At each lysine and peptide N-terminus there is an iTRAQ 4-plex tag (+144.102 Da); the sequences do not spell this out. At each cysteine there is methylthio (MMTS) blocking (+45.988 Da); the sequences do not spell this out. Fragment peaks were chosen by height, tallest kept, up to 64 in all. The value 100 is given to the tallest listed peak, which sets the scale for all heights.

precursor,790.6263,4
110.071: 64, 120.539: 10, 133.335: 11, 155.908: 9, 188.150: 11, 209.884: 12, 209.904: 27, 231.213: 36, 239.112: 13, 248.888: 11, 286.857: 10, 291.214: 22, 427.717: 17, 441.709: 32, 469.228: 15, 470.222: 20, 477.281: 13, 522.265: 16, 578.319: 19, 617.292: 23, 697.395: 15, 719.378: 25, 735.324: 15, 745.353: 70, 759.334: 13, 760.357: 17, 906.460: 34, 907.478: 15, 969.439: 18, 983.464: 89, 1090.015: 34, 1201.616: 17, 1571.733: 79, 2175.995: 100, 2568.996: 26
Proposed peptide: DATGQQHTPAAGEYAGTGTGTHGAEATGEK
Match confidence: 90%
Mods: only the fixed ones; Chemical formula: C125[13C]6H203N39[15N]2O50; Theoretical neutral mass: 3158.4744 Da; Matched intensity: 53%; Backbone bonds with an ion: 12 of 29; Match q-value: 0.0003; Precursor neutral mass: 3158.476 Da
Peak identities:
291.21 y1+
477.28 y3+
578.32 y4+
906.46 y8+
522.27 y9++
1201.62 y11+
969.44 y19++
617.29 b5+
745.35 b6+
441.71 b7++
983.46 b8+
1571.73 b14+
239.11 int(HT)
110.07 imm(H)

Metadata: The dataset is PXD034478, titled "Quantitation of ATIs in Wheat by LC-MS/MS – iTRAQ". Species listed for the study: Triticum aestivum and Triticum turgidum subsp. durum. Amylase/trypsin inhibitors (ATIs) were silenced in common wheat (Bobwhite, by RNAi) and durum wheat (Svevo, by CRISPR-Cas9 editing), and controls and silenced lines were compared by several LC-MS/MS quantitation approaches. In this iTRAQ dataset each durum or common wheat repetition combined the control cultivar (two channels) and one silenced line (two channels) in a 4-plex, fractionated into 12 high-pH fractions. enzyme=trypsin. Note that the instrument was Q Exactive HF.